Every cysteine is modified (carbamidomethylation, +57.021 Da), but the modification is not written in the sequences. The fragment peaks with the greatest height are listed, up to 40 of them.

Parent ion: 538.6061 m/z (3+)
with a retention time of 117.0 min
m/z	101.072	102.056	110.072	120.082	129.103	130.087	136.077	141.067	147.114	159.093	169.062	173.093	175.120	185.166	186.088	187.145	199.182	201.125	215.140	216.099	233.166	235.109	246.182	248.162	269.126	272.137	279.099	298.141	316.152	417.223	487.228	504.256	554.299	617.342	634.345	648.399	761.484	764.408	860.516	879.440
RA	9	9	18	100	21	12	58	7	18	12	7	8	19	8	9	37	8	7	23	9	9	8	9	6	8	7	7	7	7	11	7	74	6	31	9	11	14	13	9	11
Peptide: ANTATLYDFLSQNR (very strong, 99%)
Mods: none
Calculated monoisotopic mass: 1612.7845 Da
Precursor error: +7.4 ppm
Intensity explained: 69%
Source protein: Small ribosomal subunit protein mS29 (CAALFM_C602370CA, A0A1D8PPW1)
Residues: 265-278
Organism: Candida albicans
Residues whose order the peaks leave open: A1-N2, T3-Y7, Q12-N13
Peak identities:
101.07 → immonium Q
120.08 → immonium F
136.08 → immonium Y
169.06 → b2-NH3
173.09 → TA internal
175.12 → y1
186.09 → b2
187.15 → TL-CO internal
201.13 → LS internal
215.14 → TL internal
216.10 → NT internal
269.13 → b3-H2O
272.14 → y2-NH3
279.10 → YD internal
417.22 → y3
487.23 → y4-NH3
504.26 → y4
554.30 → b6-H2O
617.34 → y5
764.41 → y6
879.44 → y7

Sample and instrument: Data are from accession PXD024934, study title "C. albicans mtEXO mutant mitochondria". Organism: Candida albicans. Conditions of this sample: material: isolated mitochondria; extract: FASP trypsin digest. Digestion: trypsin. The instrument in this experiment was LTQ Orbitrap Elite; ions were fragmented by HCD.